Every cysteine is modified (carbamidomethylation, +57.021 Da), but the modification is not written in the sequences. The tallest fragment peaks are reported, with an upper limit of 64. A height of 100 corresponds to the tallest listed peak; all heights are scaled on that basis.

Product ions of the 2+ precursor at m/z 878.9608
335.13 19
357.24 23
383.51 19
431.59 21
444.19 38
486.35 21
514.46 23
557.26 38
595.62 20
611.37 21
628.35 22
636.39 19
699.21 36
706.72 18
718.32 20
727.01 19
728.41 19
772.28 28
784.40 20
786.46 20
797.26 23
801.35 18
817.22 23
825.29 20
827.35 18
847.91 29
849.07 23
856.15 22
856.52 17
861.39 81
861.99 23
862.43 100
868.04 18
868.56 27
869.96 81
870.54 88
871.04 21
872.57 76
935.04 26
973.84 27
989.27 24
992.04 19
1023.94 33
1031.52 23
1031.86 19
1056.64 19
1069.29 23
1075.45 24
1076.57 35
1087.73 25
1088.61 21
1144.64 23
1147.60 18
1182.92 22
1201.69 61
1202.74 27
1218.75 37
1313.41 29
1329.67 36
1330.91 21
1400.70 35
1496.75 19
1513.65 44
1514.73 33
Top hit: GLDAAGANNTPFALSLPK, 99%
Chemical formula: C78H125N21O25 | Monoisotopic mass: 1755.9155 Da | Error: -4.8 ppm | Intensity explained: 34% | Cleavages seen: 10 of 17 | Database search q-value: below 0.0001 | Organism: Prymnesium parvum | Neutral mass: 1755.907 Da
Marked peaks: 357.24 is y3 or b4, 444.19 is y4, 557.26 is y5, 611.37 is y6-NH3, 628.35 is y6, 784.40 is b9, 869.96 is p-H2O++, 872.57 is y8, 1087.73 is y10, 1088.61 is y10 isotope, 1201.69 is y11, 1202.74 is y11 isotope, 1313.41 is b14, 1329.67 is y13, 1400.70 is y14, 1496.75 is b16-NH3, 1513.65 is b16, 1514.73 is b16 isotope

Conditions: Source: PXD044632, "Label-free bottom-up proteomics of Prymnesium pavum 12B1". Material from Prymnesium parvum was analysed. Recorded for this sample: strain: 12B1; material: lyophilized cell pellet; extract: tryptic peptides (urea/SDS lysate). Digest: trypsin. Measured on Orbitrap Fusion (CID). MS2 resolution: low (0.5 m/z tolerance).